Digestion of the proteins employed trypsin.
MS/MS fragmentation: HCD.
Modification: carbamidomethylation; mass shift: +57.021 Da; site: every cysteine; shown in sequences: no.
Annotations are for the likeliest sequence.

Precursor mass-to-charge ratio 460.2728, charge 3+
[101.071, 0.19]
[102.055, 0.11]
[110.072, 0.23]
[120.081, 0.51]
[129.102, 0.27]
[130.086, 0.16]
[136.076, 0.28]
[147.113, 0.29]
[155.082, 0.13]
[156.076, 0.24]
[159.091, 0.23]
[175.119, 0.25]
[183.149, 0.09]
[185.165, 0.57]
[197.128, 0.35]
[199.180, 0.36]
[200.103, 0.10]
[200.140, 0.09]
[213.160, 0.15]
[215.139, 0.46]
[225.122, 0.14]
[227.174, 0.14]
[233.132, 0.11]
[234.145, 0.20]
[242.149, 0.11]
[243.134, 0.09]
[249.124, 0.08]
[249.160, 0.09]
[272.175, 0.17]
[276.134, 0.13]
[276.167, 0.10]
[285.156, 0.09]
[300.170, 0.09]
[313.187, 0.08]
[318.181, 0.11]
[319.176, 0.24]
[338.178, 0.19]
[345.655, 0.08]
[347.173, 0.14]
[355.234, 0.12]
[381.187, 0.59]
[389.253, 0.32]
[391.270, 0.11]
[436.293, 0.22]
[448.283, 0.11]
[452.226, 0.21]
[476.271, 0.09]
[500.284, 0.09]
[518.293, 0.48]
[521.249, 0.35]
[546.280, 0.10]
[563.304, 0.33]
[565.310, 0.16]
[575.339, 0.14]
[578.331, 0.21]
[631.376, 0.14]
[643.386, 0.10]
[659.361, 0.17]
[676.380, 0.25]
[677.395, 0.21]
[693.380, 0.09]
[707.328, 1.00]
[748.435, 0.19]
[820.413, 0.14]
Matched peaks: [(518.293, "y4"), (389.253, "y3"), (175.119, "y1"), (436.293, "b4"), (748.435, "b7"), (631.376, "y5"), (102.055, "immonium E"), (276.167, "y2"), (500.284, "y4-H2O")]
Peptide call: KPPLPTNIEITR
How sure: fairly high
Runners-up: none in contention
Chemical formula: C62H107N17O18
Mass error: -1.0 ppm
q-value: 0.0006